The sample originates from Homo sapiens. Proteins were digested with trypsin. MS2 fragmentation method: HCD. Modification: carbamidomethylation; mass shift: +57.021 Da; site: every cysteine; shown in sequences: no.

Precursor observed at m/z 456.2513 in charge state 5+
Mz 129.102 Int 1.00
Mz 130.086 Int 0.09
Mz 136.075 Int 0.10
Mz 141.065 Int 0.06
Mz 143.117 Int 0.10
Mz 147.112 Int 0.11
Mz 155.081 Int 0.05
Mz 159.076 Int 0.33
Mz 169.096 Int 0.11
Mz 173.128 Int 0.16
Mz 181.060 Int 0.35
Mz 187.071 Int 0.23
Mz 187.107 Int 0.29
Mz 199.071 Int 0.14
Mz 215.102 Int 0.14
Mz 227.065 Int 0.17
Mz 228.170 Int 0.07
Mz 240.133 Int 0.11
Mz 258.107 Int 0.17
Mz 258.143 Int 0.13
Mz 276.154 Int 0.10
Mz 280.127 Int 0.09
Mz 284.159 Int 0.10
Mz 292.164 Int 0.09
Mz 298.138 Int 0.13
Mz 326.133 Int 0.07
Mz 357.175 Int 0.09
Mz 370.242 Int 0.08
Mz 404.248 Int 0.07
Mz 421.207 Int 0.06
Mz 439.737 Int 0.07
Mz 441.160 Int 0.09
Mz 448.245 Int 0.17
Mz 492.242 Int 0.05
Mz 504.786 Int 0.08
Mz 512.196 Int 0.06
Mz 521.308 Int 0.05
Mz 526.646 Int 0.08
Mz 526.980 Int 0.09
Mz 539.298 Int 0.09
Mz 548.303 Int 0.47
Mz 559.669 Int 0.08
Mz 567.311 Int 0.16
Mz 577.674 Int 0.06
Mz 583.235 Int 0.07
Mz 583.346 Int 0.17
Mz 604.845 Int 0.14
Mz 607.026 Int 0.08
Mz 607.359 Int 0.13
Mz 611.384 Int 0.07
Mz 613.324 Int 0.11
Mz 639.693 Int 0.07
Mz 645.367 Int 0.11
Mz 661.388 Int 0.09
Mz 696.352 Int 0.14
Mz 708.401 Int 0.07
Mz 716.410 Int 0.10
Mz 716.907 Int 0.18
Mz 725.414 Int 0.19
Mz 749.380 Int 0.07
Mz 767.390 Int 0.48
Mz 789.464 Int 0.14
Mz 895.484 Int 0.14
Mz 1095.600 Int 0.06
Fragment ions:
- 129.102: y1-H2O
- 130.086: y1-NH3
- 136.075: imm(Y)
- 147.112: y1
- 159.076: internal DA-CO
- 187.071: internal DA
- 187.107: internal DV-CO
- 215.102: internal DV
- 227.065: b2-H2O
- 228.170: internal VK
- 258.107: internal DAA
- 258.143: y2-H2O
- 276.154: y2
- 284.159: y4++
- 292.164: internal YK
- 326.133: b3-H2O
- 357.175: internal VDAA
- 370.242: internal KQL
- 404.248: y3
- 421.207: internal EYK
- 439.737: y7-NH3++
- 441.160: b4-H2O
- 448.245: y7++
- 492.242: internal KAEY
- 504.786: y8++
- 512.196: b5-H2O
- 526.646: y13+++
- 526.980: y13+++ isotope
- 539.298: y9-H2O++
- 548.303: y9++
- 559.669: y14+++
- 567.311: y4
- 583.235: b6-H2O
- 583.346: y15+++
- 604.845: y10++
- 607.026: y16+++
- 607.359: y16+++ isotope
- 645.367: y17+++
- 661.388: y11++
- 696.352: y5
- 716.410: y12-H2O++
- 716.907: y12-NH3++
- 725.414: y12++
- 749.380: y6-H2O
- 767.390: y6
- 789.464: y13++
- 895.484: y7
- 1095.600: y9
Proposed sequence: EDVDAAVKQLLSLKAEYKEK (confidence 99%)
Mods: none; Chemical formula: C101H169N25O34; Monoisotopic mass: 2276.2264 Da; Error: -2.7 ppm; Explained intensity: 81%; Protein: Bifunctional glutamate/proline--tRNA ligase (EPRS1, P07814); Residues: 775-794; Organism: Homo sapiens